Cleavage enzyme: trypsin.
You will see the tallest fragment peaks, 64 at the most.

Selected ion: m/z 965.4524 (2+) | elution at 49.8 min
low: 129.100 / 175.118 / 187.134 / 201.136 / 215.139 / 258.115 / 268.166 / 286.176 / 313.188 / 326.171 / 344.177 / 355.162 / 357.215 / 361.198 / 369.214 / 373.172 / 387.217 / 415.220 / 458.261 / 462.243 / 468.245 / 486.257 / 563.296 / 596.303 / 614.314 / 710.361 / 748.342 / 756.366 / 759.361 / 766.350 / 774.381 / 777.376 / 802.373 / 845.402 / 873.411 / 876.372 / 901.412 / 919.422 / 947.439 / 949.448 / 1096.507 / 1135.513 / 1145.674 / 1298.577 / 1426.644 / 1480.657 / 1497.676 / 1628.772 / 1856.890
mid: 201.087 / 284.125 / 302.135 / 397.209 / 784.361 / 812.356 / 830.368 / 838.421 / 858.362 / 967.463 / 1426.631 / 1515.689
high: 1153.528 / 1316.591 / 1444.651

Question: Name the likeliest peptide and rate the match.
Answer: AETLAQYGEEQFTTWR
Conf.: almost certain, 99%

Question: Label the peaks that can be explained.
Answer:
* 175.118 = y(1)+
* 201.087 = b(2)+
* 215.139 = int(TL)
* 268.166 = int(TLA-H2O)
* 284.125 = b(3)-H2O+
* 286.176 = int(TLA)
* 302.135 = b(3)+
* 313.188 = int(LAQ)
* 361.198 = y(2)+
* 397.209 = b(4)-H2O+
* 415.220 = b(4)+
* 458.261 = a(5)+
* 462.243 = y(3)+
* 468.245 = b(5)-H2O+
* 486.257 = b(5)+
* 563.296 = y(4)+
* 596.303 = b(6)-H2O+
* 614.314 = b(6)+
* 710.361 = y(5)+
* 759.361 = b(7)-H2O+
* 777.376 = b(7)+
* 838.421 = y(6)+
* 949.448 = y(7)-H2O+
* 967.463 = y(7)+
* 1096.507 = y(8)+
* 1135.513 = y(9)-H2O+
* 1153.528 = y(9)+
* 1298.577 = y(10)-H2O+
* 1316.591 = y(10)+
* 1426.644 = y(11)-H2O+
* 1444.651 = y(11)+
* 1497.676 = y(12)-H2O+
* 1515.689 = y(12)+
* 1628.772 = y(13)+

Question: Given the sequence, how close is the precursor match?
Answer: The mass error is -0.1 ppm, as the calculated m/z is 965.4525.

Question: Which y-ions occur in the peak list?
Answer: y1, y2, y3, y4, y5, y6, y7, y8, y9, y10, y11, y12 and y13.

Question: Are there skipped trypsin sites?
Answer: Missed cleavages: none.

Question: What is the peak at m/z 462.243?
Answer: The peak at m/z 462.243 is the ion y(3)+, which here means the last 3 residues (TWR), charge 1+.